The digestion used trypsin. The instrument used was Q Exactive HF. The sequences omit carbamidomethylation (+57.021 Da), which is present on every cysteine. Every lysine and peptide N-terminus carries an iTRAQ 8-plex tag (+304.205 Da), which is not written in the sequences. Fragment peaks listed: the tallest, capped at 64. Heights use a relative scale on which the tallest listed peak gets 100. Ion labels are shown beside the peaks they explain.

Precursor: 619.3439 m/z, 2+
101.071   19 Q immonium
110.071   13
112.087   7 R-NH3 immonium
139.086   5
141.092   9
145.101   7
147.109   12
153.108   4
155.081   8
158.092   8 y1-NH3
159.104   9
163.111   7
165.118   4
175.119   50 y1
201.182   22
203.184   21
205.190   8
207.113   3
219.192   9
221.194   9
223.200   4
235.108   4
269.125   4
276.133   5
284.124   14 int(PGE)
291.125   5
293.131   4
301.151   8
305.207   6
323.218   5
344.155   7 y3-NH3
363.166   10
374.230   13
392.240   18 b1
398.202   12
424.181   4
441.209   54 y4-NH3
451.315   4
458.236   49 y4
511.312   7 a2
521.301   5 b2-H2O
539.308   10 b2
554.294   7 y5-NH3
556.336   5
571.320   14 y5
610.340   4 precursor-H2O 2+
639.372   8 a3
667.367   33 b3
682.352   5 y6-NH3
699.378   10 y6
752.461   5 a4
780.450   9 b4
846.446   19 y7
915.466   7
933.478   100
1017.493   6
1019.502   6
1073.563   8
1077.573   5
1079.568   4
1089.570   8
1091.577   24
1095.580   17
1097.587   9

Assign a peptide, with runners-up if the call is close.
SFQLPGER 0.99

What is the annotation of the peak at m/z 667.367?
Peak m/z 667.367 -> b3: the first 3 residues (SFQ), charge 1+.

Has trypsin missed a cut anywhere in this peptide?
No, none.